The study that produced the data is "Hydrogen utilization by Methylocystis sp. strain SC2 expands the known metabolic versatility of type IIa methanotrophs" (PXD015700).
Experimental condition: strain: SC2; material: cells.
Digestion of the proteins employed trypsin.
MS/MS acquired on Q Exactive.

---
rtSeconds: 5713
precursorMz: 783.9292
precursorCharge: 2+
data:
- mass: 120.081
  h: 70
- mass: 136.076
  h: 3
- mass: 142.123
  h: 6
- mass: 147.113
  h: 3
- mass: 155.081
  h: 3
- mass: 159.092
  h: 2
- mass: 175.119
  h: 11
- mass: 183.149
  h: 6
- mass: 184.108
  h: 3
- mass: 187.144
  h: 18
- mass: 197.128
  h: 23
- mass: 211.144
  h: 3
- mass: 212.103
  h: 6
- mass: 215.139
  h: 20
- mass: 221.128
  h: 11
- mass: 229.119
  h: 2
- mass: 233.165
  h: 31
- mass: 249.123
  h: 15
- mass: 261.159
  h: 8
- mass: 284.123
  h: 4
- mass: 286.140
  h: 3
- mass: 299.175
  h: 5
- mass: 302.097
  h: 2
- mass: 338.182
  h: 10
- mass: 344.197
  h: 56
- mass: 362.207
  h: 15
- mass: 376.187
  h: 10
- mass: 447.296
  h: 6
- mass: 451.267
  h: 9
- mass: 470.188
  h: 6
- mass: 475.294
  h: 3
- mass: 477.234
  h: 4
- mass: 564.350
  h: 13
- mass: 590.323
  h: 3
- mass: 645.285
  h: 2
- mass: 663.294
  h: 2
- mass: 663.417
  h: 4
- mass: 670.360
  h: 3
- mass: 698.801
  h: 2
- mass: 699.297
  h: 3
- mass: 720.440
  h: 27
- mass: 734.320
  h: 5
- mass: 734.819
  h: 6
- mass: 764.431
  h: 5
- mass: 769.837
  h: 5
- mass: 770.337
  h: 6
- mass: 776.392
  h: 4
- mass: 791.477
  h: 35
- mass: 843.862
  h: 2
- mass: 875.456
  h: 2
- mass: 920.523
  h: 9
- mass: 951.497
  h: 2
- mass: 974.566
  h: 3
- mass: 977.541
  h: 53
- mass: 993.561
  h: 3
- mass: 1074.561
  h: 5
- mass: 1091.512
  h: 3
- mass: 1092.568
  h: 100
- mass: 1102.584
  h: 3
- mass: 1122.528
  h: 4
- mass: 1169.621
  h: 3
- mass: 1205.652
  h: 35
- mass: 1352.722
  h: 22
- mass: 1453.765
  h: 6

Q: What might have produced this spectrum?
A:
1. ITFIDGEAGVLLYR, 0.99

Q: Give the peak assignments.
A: 120.081 = imm. F; 136.076 = imm. Y; 175.119 = y1; 187.144 = a2; 197.128 = b2-H2O; 215.139 = b2; 221.128 = internal-TF-CO; 229.119 = internal-ID; 233.165 = internal-FI-CO; 249.123 = internal-TF; 261.159 = internal-FI; 286.140 = internal-IDG; 302.097 = internal-DGE; 338.182 = y2; 344.197 = b3-H2O; 362.207 = b3; 376.187 = internal-FID; 447.296 = a4; 451.267 = y3; 475.294 = b4; 477.234 = internal-TFID; 564.350 = y4; 590.323 = b5; 663.417 = y5; 720.440 = y6; 791.477 = y7; 920.523 = y8; 977.541 = y9; 1074.561 = y10-H2O; 1092.568 = y10; 1205.652 = y11; 1352.722 = y12; 1453.765 = y13

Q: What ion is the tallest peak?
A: At m/z 1092.568 the ion is y10, which denotes the last 10 residues (DGEAGVLLYR), charge 1+.

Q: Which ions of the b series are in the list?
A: b2, b3, b4 and b5.

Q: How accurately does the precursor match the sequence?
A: The mass error is -1.0 ppm, as the calculated m/z is 783.9299.

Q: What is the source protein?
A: Citrate synthase (F7D13_01375, A0ABX6ECZ2, Methylocystis rosea), residues 57 to 70 (shared; other genes: 1).